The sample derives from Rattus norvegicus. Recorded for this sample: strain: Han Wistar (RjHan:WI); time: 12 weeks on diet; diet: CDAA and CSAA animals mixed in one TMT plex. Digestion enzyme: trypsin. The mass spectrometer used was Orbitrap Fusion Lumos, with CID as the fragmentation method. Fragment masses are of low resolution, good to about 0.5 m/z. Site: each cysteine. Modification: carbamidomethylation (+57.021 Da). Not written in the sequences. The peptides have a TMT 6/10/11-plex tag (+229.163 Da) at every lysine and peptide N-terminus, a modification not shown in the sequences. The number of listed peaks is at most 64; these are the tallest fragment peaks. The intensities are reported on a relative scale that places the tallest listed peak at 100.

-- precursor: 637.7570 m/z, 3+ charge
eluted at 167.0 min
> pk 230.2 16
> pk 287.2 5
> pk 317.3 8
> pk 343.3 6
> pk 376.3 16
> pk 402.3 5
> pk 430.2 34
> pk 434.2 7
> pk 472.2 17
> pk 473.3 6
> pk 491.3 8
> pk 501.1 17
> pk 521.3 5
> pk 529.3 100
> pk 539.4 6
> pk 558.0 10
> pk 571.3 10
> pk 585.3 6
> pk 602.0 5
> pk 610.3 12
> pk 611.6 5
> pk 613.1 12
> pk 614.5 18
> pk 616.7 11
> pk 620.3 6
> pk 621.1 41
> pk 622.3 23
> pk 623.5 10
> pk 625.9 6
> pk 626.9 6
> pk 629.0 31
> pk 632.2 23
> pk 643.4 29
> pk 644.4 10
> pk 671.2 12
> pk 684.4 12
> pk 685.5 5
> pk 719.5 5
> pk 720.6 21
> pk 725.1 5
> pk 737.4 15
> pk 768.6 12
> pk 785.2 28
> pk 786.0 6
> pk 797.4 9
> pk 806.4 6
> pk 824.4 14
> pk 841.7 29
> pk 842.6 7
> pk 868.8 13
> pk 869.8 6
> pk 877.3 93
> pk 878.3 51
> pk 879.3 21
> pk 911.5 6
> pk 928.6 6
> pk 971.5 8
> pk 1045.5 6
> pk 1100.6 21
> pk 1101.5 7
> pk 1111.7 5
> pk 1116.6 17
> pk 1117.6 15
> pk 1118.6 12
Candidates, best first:
#1 LEVILNKPGLK 0.99
PTMs: only the fixed ones
Precursor error: -2.4 ppm
Explained intensity: 35%
Protein: Aldo-keto reductase family 1 member D1 (Akr1d1, P31210)
Protein's organism: Rattus norvegicus
Neutral mass: 1910.249 Da
Cleavage: one end was not made by the enzyme
Order not fixed by the main ion series: P8-L10
Fragment assignments:
b1: 343.3
y1: 376.3
b2: 472.2
b2 13C: 473.3
y5^2: 501.1
y3-17: 529.3
y6^2: 558.0
b3: 571.3
y7^2: 614.5
b7-18^2: 625.9
y4: 643.4
y4 13C: 644.4
y8^2: 671.2
b4: 684.4
b4 13C: 685.5
y9^2: 720.6
b10^2: 768.6
y10^2: 785.2
b5: 797.4
b6: 911.5